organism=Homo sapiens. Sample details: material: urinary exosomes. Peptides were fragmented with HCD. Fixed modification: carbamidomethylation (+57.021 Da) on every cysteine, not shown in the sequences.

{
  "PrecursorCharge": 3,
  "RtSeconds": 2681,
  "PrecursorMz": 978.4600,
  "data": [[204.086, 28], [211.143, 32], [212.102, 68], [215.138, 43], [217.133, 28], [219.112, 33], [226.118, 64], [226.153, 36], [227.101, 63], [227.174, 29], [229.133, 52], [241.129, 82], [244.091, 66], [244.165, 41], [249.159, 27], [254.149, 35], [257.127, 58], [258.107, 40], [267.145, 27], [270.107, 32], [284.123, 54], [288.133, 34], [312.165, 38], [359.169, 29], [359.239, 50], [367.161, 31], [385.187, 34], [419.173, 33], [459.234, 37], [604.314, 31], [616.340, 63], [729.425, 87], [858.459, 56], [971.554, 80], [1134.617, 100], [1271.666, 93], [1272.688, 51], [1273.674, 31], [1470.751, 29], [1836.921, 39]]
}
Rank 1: AGGM[Oxidation]FALGADAAPEGMAQHYLELGAEIAR
Probability correct: 55%
Runners-up: AGGMFALGADAAPEGM[Oxidation]AQHYLELGAEIAR 35%
These differ only in where the modification sits.
Protein: Mannosyl-oligosaccharide 1,2-alpha-mannosidase IA (MAN1A1, P33908) | Location: 478-506 | Protein's organism: Homo sapiens
Assigned peaks (best match):
229.13	y2-NH3
244.09	internal GAD
258.11	internal ADA
284.12	internal PEG
359.24	y3
616.34	y6
729.43	y7
858.46	y8
971.55	y9
1134.62	y10
1271.67	y11
1470.75	y13